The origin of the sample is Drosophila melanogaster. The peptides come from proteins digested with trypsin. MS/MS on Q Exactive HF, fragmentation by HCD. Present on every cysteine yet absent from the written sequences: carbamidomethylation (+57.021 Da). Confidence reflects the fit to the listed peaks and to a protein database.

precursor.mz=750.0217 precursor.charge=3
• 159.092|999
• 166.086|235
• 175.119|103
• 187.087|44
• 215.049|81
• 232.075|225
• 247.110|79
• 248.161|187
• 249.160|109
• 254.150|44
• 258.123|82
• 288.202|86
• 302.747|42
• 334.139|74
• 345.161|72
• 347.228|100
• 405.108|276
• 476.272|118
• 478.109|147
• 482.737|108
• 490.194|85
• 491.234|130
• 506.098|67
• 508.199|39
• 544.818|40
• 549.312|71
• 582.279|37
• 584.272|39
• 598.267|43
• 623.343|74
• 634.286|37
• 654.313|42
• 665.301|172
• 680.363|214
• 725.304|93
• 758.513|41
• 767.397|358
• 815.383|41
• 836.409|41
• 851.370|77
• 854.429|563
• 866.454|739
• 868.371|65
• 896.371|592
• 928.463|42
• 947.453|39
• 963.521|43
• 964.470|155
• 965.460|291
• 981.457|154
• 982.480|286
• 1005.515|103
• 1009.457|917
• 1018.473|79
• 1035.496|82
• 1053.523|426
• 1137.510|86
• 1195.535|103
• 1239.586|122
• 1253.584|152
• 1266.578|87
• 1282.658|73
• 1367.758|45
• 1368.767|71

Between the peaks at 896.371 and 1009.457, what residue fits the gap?
They sit 113.086 apart, and that matches leucine or isoleucine (L/I) (residue mass 113.084).

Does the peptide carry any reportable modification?
No modification to report.

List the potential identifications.
ACIAGHDGNIWAQSSGFEVTK 99%

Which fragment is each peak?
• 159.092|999 imm. W
• 166.086|235 unknown
• 175.119|103 unknown
• 187.087|44 unknown
• 215.049|81 unknown
• 232.075|225 b2
• 247.110|79 unknown
• 248.161|187 y2
• 249.160|109 unknown
• 254.150|44 unknown
• 258.123|82 internal WA
• 288.202|86 unknown
• 302.747|42 unknown
• 334.139|74 internal GFE
• 345.161|72 b3
• 347.228|100 y3
• 405.108|276 unknown
• 476.272|118 y4
• 478.109|147 unknown
• 482.737|108 y9-H2O 2+
• 490.194|85 unknown
• 491.234|130 unknown
• 506.098|67 unknown
• 508.199|39 unknown
• 544.818|40 unknown
• 549.312|71 unknown
• 582.279|37 unknown
• 584.272|39 unknown
• 598.267|43 b11 2+
• 623.343|74 y5
• 634.286|37 unknown
• 654.313|42 unknown
• 665.301|172 unknown
• 680.363|214 y6
• 725.304|93 b7
• 758.513|41 unknown
• 767.397|358 y7
• 815.383|41 unknown
• 836.409|41 y8-H2O
• 851.370|77 unknown
• 854.429|563 y8
• 866.454|739 unknown
• 868.371|65 a9
• 896.371|592 b9
• 928.463|42 unknown
• 947.453|39 unknown
• 963.521|43 unknown
• 964.470|155 y9-H2O
• 965.460|291 y9-NH3
• 981.457|154 a10
• 982.480|286 y9
• 1005.515|103 unknown
• 1009.457|917 b10
• 1018.473|79 unknown
• 1035.496|82 unknown
• 1053.523|426 y10
• 1137.510|86 unknown
• 1195.535|103 b11
• 1239.586|122 unknown
• 1253.584|152 unknown
• 1266.578|87 b12
• 1282.658|73 unknown
• 1367.758|45 unknown
• 1368.767|71 unknown

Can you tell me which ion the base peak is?
m/z 159.092 corresponds to imm. W, i.e. the immonium ion of tryptophan.

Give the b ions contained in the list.
b2, b3, b7, b9, b10, b11 and b12.